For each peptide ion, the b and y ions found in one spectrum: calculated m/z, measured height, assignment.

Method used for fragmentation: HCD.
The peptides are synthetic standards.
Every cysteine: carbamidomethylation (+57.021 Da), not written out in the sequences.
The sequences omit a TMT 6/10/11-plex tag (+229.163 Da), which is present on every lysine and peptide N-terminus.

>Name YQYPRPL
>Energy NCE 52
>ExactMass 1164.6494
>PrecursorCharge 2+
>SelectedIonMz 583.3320
229.155[1000] [y2] 393.234[860] [b1] 469.258[10] [b5^2+]
482.309[130] [y4] 521.292[910] [b2] 645.372[40] [y5]
684.355[120] [b3] 773.430[20] [y6]

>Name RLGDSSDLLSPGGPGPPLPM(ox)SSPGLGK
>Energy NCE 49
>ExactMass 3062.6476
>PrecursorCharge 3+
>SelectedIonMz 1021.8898
336.206[260] [b4^2+] 350.731[30] [y5^2+] 376.276[380] [y1]
386.271[310] [b1] 423.238[60] [b6^2+] 433.297[710] [y2]
480.751[1000] [b7^2+] 499.355[40] [b2] 537.293[120] [b8^2+]
546.381[170] [y3] 556.377[130] [b3] 593.835[50] [b9^2+]
603.403[260] [y4] 637.351[40] [b10^2+] 671.404[770] [b4]
700.456[850] [y5] 713.402[40] [y12^2+] 714.388[30] [b12^2+]
758.436[30] [b5] 787.488[150] [y6] 845.468[60] [b6]
874.520[100] [y7] 960.495[930] [b7] 1073.579[130] [b8]
1186.663[40] [b9] 1273.695[40] [b10]

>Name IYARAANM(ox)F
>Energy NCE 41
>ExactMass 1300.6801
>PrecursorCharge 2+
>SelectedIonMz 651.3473
166.086[250] [y1] 313.122[69] [y2] 343.254[1000] [b1]
363.174[56] [y6^2+] 367.232[514] [b4^2+] 402.750[69] [b5^2+]
438.269[208] [b6^2+] 495.290[583] [b7^2+] 506.318[889] [b2]
568.808[56] [b8^2+] 577.355[792] [b3] 875.530[69] [b6]
959.440[42] [y8] 989.573[97] [b7]

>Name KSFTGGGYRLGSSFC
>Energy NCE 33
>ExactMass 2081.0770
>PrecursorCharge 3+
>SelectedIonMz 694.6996
179.048[1000] [y1] 294.218[210] [b1^2+] 326.117[280] [y2]
337.734[230] [b2^2+] 411.268[380] [b3^2+] 413.149[40] [y3]
461.792[360] [b4^2+] 490.302[120] [b5^2+] 518.813[110] [b6^2+]
547.324[200] [b7^2+] 587.428[60] [b1] 628.856[150] [b8^2+]
670.286[40] [y6] 706.906[80] [b9^2+] 791.959[50] [b11^2+]
835.475[50] [b12^2+] 878.991[170] [b13^2+] 952.525[150] [b14^2+]
1046.472[30] [y9] 1103.494[60] [y10] 1160.515[220] [y11]
1261.563[150] [y12] 1408.631[50] [y13] 1495.663[60] [y14]

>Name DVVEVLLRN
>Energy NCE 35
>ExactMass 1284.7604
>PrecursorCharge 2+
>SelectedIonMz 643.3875
133.061[70] [y1] 289.162[80] [y2] 345.197[670] [b1]
402.246[70] [y3] 444.266[340] [b2] 515.330[110] [y4]
543.334[260] [b3] 577.361[1000] [b8^2+] 614.398[310] [y5]
672.377[880] [b4] 743.441[180] [y6] 771.445[680] [b5]
842.509[200] [y7] 884.529[540] [b6] 941.578[260] [y8]
997.613[120] [b7]

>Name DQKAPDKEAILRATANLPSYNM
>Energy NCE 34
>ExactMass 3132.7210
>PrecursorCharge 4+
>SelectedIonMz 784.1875
150.058[165] [y1] 264.101[217] [y2] 345.197[217] [b1]
415.760[52] [b3^2+] 427.165[21] [y3] 451.279[62] [b4^2+]
473.256[31] [b2] 533.982[31] [b8^3+] 557.319[247] [b6^2+]
557.661[31] [b9^3+] 595.356[52] [b10^3+] 611.249[72] [y5]
633.050[10] [b11^3+] 674.373[21] [y16^3+] 685.084[21] [b12^3+]
735.948[31] [b7^2+] 742.446[72] [b14^3+] 766.125[103] [b15^3+]
800.469[52] [b8^2+] 804.139[1000] [b16^3+] 830.514[41] [b3]
835.988[21] [b9^2+] 841.834[485] [b17^3+] 874.185[103] [b18^3+]
892.530[31] [b10^2+] 901.551[41] [b4] 903.195[309] [b19^3+]
957.550[52] [b20^3+] 995.564[62] [b21^3+] 1113.630[113] [b6]
1205.705[134] [b16^2+] 1262.247[41] [b17^2+] 1354.289[21] [b19^2+]

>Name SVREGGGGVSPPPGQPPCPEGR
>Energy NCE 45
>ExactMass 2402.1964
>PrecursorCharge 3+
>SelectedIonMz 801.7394
175.119[240] [y1] 181.095[50] [y3^2+] 232.140[320] [y2]
317.202[120] [b1] 358.163[50] [y6^2+] 406.690[140] [y7^2+]
416.271[120] [b2] 436.743[60] [b7^2+] 458.236[340] [y4]
465.254[400] [b8^2+] 514.788[140] [b9^2+] 558.304[320] [b10^2+]
572.372[60] [b3] 596.282[100] [y11^2+] 606.830[130] [b11^2+]
618.266[110] [y5] 715.319[410] [y6] 812.372[1000] [y7]
872.479[90] [b7] 929.500[360] [b8] 997.452[200] [y9]
1028.569[110] [b9] 1094.505[790] [y10] 1115.601[180] [b10]
1191.557[370] [y11] 1288.610[60] [y12]

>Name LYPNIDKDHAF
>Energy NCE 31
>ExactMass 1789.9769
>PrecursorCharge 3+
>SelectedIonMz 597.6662
166.086[60] [y1] 237.123[40] [y2] 343.254[80] [b1]
374.182[60] [y3] 423.737[40] [y5^2+] 481.251[30] [y6^2+]
489.209[10] [y4] 506.318[290] [b2] 643.341[50] [y9^2+]
651.895[180] [b7^2+] 709.408[1000] [b8^2+] 717.413[260] [b4]
724.872[40] [y10^2+] 777.938[80] [b9^2+] 830.497[20] [b5]
846.467[40] [y5] 945.524[80] [b6] 961.494[90] [y6]
1074.578[10] [y7]

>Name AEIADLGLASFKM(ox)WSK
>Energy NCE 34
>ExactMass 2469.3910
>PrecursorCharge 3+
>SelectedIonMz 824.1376
301.207[500] [b1] 376.276[500] [y1] 430.250[750] [b2]
463.308[250] [y2] 543.334[500] [b3] 649.387[250] [y3]
694.394[250] [y7^2+] 729.398[1000] [b5] 814.965[250] [y10^2+]
837.995[500] [b12^2+] 871.507[500] [y11^2+] 899.504[250] [b7]

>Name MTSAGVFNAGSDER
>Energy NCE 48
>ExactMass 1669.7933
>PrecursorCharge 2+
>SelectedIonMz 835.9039
175.119[620] [y1] 304.162[1000] [y2] 361.211[320] [b1]
419.188[30] [y3] 462.258[170] [b2] 549.290[190] [b3]
563.242[30] [y5] 620.328[190] [b4] 634.279[40] [y6]
677.349[580] [b5] 776.417[170] [b6] 923.486[20] [b7]

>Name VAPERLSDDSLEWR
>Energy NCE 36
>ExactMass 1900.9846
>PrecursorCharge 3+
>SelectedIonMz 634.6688
175.119[380] [y1] 329.239[180] [b1] 361.198[1000] [y2]
391.740[160] [b5^2+] 400.276[410] [b2] 448.282[20] [b6^2+]
490.241[50] [y3] 491.798[30] [b7^2+] 497.328[10] [b3]
549.311[490] [b8^2+] 603.325[60] [y4] 606.825[690] [b9^2+]
626.371[180] [b4] 638.818[140] [y10^2+] 650.341[240] [b10^2+]
690.357[480] [y5] 706.883[250] [b11^2+] 751.865[80] [y12^2+]
771.404[890] [b12^2+] 787.384[200] [y13^2+] 805.384[360] [y6]
864.444[100] [b13^2+] 920.411[130] [y7] 1007.443[250] [y8]
1120.527[150] [y9] 1212.642[20] [b9] 1299.674[20] [b10]
1412.758[20] [b11] 1541.801[30] [b12]

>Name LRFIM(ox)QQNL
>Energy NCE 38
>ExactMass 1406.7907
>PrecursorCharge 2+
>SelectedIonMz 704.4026
132.102[286] [y1] 246.145[750] [y2] 343.254[428] [b1]
374.203[286] [y3] 380.258[357] [b4^2+] 453.775[393] [b5^2+]
499.355[428] [b2] 502.262[107] [y4] 517.805[536] [b6^2+]
581.834[1000] [b7^2+] 638.855[893] [b8^2+] 646.424[286] [b3]
759.508[536] [b4] 906.543[179] [b5] 1034.602[214] [b6]
1065.551[71] [y8] 1162.660[71] [b7]

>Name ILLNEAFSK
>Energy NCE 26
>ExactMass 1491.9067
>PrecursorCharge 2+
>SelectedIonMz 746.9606
343.254[1000] [b1] 376.276[230] [y1] 456.338[700] [b2]
463.308[350] [y2] 569.422[620] [b3] 610.376[350] [y3]
681.413[530] [y4] 683.465[230] [b4] 810.456[260] [y5]
812.508[470] [b5] 883.545[280] [b6] 924.499[650] [y6]
1030.613[190] [b7] 1037.583[500] [y7] 1117.646[100] [b8]
1150.667[760] [y8]